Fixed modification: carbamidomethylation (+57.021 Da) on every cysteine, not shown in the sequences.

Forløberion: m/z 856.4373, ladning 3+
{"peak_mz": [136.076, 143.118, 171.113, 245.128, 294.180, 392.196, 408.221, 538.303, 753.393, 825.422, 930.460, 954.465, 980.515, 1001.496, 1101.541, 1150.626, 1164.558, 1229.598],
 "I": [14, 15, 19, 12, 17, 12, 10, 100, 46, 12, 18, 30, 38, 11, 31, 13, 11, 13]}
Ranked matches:
- VAEQLFHEFQSTGLNISQPFFK	fairly high
Mods: none; Calculated monoisotopic mass: 2566.2856 Da; Mass error: +1.7 ppm; Backbone bonds with an ion: 10 of 21; From protein: Amine oxidase domain-containing protein (KK1_014442, A0A151SW49); Protein's organism: Cajanus cajan; Order not fixed by the main ion series: V1-A2, E3-H7, S11-T12, G13-L14, N15-I16, S17-Q18, P19-F20, F21-K22
Peak identities:
143.118	a_2+
171.113	b_2+
245.128	internal-PF
294.180	y_2+
392.196	internal-PFF
538.303	y_4+
753.393	y_6+
825.422	b_7+
954.465	b_8+
980.515	y_8+
1101.541	b_9+
1150.626	y_10+
1229.598	b_10+

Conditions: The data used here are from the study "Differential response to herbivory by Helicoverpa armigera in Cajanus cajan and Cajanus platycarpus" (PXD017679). The sample originates from Cajanus cajan. Experimental condition: material: leaf. Digested with trypsin. Measurements were performed with Q Exactive HF as the instrument.